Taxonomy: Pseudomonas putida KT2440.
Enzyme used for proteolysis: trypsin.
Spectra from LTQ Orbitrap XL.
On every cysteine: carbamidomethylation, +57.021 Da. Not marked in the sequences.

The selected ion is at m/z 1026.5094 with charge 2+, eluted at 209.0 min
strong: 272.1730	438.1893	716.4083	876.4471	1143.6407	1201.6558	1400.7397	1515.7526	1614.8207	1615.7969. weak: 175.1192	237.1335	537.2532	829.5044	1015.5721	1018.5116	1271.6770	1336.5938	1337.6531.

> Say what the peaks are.
y(1) = 175.12 | internal HV = 237.13 | y(2) = 272.17 | b(3) = 438.19 | b(4) = 537.25 | y(6) = 716.41 | y(7) = 829.50 | y(15)(2+) = 876.45 | y(8) = 1015.57 | y(10) = 1143.64 | y(11) = 1271.68 | b(11) = 1336.59 | y(12) = 1400.74 | y(13) = 1515.75 | y(14) = 1614.82

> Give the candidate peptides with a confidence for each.
NWHVDEQGAWLPFSIPR
Reliability: very strong, 99%
Other contenders: none close

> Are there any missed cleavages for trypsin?
Missed sites: 0.

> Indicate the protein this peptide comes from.
Multicopper oxidase (cumA, Q88P19), residues 184 to 200.

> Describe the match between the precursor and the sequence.
Calculation gives m/z 1026.5079, hence an error of +1.4 ppm.

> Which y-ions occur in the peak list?
y1, y2, y6, y7, y8, y10, y11, y12, y13, y14 and y15.